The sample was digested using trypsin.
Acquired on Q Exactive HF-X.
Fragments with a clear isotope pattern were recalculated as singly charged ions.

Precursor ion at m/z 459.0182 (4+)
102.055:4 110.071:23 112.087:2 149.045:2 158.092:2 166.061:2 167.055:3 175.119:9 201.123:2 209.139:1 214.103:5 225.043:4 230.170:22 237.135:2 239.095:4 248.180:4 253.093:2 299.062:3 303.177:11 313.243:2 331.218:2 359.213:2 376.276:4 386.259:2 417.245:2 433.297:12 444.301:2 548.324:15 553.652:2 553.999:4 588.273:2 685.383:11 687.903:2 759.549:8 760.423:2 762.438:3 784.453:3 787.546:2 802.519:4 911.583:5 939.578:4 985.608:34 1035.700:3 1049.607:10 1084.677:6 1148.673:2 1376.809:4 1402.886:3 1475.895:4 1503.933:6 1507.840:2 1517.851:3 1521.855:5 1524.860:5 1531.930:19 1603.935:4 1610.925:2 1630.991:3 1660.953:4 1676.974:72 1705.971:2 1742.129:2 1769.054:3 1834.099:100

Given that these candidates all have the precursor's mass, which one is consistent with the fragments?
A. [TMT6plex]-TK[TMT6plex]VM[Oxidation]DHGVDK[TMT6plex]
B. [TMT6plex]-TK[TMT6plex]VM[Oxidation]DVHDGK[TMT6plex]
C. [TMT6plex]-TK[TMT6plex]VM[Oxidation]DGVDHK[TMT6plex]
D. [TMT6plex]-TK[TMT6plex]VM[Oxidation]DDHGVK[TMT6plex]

Answer B: [TMT6plex]-TK[TMT6plex]VM[Oxidation]DVHDGK[TMT6plex].

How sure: near certain, 99%
Matched peaks:
110.071 H immonium
230.170 tag ion
331.218 b1
376.276 y1
433.297 y2
548.324 y3
685.383 y4
759.549 a3
784.453 y5
787.546 b3
985.608 b5-CH4SO
1049.607 b5
1084.677 b6-CH4SO
1148.673 b6